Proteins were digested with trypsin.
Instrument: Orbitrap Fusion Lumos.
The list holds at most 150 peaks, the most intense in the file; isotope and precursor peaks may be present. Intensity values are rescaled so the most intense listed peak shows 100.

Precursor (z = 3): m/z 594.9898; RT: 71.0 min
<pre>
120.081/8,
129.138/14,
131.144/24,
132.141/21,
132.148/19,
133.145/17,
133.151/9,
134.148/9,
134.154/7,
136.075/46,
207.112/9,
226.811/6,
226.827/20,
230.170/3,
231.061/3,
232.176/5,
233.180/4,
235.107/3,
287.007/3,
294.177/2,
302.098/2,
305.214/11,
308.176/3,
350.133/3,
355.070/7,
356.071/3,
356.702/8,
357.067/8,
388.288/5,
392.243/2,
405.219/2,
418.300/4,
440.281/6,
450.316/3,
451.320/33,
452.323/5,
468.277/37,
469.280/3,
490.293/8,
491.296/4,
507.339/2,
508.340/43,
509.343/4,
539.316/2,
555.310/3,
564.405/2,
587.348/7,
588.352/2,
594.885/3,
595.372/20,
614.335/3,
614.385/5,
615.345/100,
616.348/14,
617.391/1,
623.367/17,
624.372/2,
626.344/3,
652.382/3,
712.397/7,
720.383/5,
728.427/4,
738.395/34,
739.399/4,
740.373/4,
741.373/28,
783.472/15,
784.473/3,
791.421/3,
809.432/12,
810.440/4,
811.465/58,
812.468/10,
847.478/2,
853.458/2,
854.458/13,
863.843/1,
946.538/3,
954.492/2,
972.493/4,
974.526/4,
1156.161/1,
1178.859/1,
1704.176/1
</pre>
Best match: (+304.21)-YFPVYAN(+0.98)DGK(+304.21) (99%)
Calculated monoisotopic mass: 1781.9485 Da
Cleavages seen: 9 of 9
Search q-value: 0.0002
Order taken from the database: none
Peaks accounted for: 451.320 y1 +K(+304.21) | 508.340 y2 +G | 623.367 y3 +D | 738.395 y4 +N(+0.98) | 809.432 y5 +A | 405.219 y5^2+ | 972.493 y6 +Y | 468.277 b1 +(+304.21)-Y | 615.345 b2 +F | 712.397 b3 +P | 811.465 b4 +V | 974.526 b5 +Y | 720.383 y4-H2O | 791.421 y5-H2O | 440.281 a1 | 587.348 a2 | 783.472 a4 | 946.538 a5 | 207.112 int YA-CO | 231.061 int N(+0.98)D | 235.107 int YA | 302.098 int AN(+0.98)D | 350.133 int YAN(+0.98) | 120.081 immonium F | 136.075 immonium Y | 305.214 whole tag | 129.138 tag reporter | 131.144 tag reporter | 132.141 tag reporter | 132.148 tag reporter | 133.145 tag reporter | 133.151 tag reporter | 134.148 tag reporter | 134.154 tag reporter | 452.323 y1 isotope | 469.280 b1 isotope | 509.343 y2 isotope | 588.352 a2 isotope | 616.348 b2 isotope | 624.372 y3 isotope | 739.399 y4 isotope | 784.473 a4 isotope | 810.440 y5 isotope | 812.468 b4 isotope